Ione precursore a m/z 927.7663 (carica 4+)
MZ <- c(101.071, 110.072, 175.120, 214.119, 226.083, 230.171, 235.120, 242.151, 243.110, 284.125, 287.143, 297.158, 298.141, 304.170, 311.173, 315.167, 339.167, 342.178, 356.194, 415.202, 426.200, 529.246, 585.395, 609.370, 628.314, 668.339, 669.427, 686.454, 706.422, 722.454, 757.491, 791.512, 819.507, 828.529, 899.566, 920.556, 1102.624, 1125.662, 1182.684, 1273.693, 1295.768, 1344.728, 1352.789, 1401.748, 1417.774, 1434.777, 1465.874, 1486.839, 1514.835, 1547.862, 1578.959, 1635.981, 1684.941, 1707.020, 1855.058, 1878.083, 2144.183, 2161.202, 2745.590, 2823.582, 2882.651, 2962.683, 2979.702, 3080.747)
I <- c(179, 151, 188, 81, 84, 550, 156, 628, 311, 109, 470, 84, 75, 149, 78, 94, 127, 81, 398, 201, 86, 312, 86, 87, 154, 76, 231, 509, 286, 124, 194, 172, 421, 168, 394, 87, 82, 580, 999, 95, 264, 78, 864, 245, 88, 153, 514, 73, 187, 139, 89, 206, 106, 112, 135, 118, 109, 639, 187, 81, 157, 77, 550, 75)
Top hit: [Acetyl]-MLQNVTPHNK[TMT6plex]LPGEGNAGLLGLGPEAAAPGK[TMT6plex]R [0.99]
Monoisotopic mass: 3707.0347 Da
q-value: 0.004
Protein match: Bromodomain-containing protein 2 (BRD2, P25440)
Protein positions: 1-32
Measured neutral mass: 3707.036 Da
Residues whose order the peaks leave open: M1-L2, N9-K10, P12-E14, G15-N16, P24-E25, P29-K31
Peak annotations: 175.120 = y1; 686.454 = y4; 757.491 = y5; 828.529 = y6; 899.566 = y7; 1125.662 = y9; 1182.684 = y10; 1295.768 = y11; 1352.789 = y12; 1465.874 = y13; 1578.959 = y14; 1635.981 = y15; 1707.020 = y16; 1878.083 = y18; 2161.202 = y21; 2745.590 = y24; 2882.651 = y25; 2979.702 = y26; 3080.747 = y27; 287.143 = b2; 415.202 = b3; 529.246 = b4; 628.314 = b5; 1434.777 = b10; 1547.862 = b11; 669.427 = y4-NH3; 2144.183 = y21-NH3; 2962.683 = y26-NH3; 214.119 = int NV; 235.120 = int PH; 242.151 = int LQ; 243.110 = int QN; 284.125 = int PGE; 297.158 = int AAPG; 298.141 = int PEA; 311.173 = int AAAP; 315.167 = int NVT; 342.178 = int QNV; 356.194 = int LQN; 585.395 = int NK[TMT6plex]L; 609.370 = int HNK[TMT6plex]; 706.422 = int PHNK[TMT6plex]; 722.454 = int HNK[TMT6plex]L; 819.507 = int PHNK[TMT6plex]L; 101.071 = immonium Q; 110.072 = immonium H; 230.171 = intact tag

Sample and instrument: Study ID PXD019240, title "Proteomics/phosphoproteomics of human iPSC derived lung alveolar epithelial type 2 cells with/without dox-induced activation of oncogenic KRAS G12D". The sample is from Homo sapiens. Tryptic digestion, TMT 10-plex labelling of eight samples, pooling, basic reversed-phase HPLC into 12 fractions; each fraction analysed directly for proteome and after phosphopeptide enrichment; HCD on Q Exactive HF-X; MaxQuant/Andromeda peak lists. Sample details: strain: iPSC line with NKX2-1 GFP and SFTPC tdTomato reporters; material: iPSC-derived alveolar epithelial type 2 cells; genotype: doxycycline-inducible KRAS G12D in AAVS1; extract: whole proteome; tmt mix: doxycycline vs vehicle. Cleaved with trypsin. Source instrument: Q Exactive HF-X. These are deconvoluted peaks, so an ion of higher charge, the precursor included, can appear at its 1+ m/z.